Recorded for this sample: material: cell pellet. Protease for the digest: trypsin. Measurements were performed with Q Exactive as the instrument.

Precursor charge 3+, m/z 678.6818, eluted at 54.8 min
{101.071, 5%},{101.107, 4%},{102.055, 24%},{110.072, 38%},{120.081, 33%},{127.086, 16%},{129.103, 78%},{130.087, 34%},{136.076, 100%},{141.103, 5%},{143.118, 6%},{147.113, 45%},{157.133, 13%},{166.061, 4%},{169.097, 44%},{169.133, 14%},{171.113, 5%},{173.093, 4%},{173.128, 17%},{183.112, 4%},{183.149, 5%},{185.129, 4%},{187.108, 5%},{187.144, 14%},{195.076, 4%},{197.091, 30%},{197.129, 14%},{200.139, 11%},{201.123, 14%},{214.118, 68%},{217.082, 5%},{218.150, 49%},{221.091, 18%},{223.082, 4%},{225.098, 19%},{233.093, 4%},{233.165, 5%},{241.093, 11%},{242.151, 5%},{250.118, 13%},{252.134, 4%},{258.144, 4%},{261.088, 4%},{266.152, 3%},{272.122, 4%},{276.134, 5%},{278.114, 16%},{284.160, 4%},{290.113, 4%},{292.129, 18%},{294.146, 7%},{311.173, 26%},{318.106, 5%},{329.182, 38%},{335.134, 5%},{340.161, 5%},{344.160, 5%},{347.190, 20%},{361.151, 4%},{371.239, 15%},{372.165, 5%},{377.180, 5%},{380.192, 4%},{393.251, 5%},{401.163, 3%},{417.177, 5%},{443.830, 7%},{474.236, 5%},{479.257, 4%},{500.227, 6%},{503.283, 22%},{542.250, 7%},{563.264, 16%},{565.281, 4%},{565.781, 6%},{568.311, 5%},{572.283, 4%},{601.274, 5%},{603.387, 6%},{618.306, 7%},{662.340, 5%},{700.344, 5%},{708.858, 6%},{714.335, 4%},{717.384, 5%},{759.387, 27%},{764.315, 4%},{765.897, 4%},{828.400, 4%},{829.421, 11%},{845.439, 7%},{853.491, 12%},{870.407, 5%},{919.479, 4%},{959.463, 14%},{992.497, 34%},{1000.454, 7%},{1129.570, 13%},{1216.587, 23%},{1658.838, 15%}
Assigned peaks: 147.113 (y1 +K) | 218.150 (y2 +A) | 347.190 (y3 +E) | 503.283 (y5 +GV) | 618.306 (y6 +D) | 717.384 (y7 +V) | 845.439 (y8 +Q) | 992.497 (y9 +F) | 1129.570 (y10 +H) | 565.281 (y10(2+)) | 1216.587 (y11 +S) | 829.421 (y16(2+)) | 214.118 (b2 +VN) | 377.180 (b3 +Y) | 708.858 (b13(2+)) | 129.103 (y1-H2O) | 130.087 (y1-NH3) | 200.139 (y2-H2O) | 201.123 (y2-NH3) | 329.182 (y3-H2O) | 601.274 (y6-NH3) | 700.344 (y7-NH3) | 828.400 (y8-NH3) | 959.463 (y18-NH3(2+)) | 197.091 (b2-NH3) | 417.177 (b4-NH3) | 157.133 (int AL-CO) | 185.129 (int AL) | 221.091 (int YG) | 225.098 (int SH) | 242.151 (int GAL) | 250.118 (int NY-CO) | 272.122 (int VDG) | 276.134 (int FQ) | 278.114 (int NY) | 292.129 (int YGA) | 335.134 (int NYG) | 372.165 (int SHF) | 401.163 (int DGVE) | 101.071 (immonium Q) | 101.107 (immonium K) | 102.055 (immonium E) | 110.072 (immonium H) | 120.081 (immonium F) | 136.076 (immonium Y)
Matches:
* VNYGALSISHFQVDGVEAK (prob. 99%)
Molecular formula: C91H140N24O29
Error: +0.9 ppm
Share of listed intensity explained: 67%
Bonds covered: 12 of 18
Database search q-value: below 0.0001
Measured neutral mass: 2033.024 Da
Residues whose order the peaks leave open: V1-N2, G4-I8, G15-V16